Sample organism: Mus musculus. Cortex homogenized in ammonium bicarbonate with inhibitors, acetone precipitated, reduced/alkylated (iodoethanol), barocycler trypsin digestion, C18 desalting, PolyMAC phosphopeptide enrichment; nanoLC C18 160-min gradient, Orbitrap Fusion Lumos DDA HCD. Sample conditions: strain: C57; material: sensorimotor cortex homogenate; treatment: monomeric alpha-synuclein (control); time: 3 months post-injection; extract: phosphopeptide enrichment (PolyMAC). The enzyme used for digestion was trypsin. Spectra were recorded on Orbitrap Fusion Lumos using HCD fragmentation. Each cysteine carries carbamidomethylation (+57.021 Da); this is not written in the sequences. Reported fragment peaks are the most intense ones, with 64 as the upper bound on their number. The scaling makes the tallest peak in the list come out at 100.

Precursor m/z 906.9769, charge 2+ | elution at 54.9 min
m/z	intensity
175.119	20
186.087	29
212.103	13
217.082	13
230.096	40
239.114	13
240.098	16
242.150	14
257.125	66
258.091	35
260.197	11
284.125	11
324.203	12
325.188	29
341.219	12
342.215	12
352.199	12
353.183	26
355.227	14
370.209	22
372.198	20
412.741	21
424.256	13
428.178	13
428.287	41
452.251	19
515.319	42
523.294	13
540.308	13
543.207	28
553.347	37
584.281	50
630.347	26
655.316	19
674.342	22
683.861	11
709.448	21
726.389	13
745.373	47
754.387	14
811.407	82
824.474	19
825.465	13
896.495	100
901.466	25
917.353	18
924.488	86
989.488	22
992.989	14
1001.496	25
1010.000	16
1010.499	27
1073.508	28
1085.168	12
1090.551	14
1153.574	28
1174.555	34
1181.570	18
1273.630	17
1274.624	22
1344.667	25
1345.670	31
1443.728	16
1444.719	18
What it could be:
- QLNIAYDVTYSLASVR - favoured
Fragment assignments: {"y(1)+": 175.119, "b(2)+": 242.150, "b(4)-NH3+": 452.251, "b(5)+": 540.308, "b(9)-NH3+": 1001.496, "a(10)+": 1153.574, "b(10)+": 1181.570, "y(11)+": 1273.630, "y(11)+ iso1": 1274.624, "y(12)+": 1344.667, "y(12)+ iso1": 1345.670}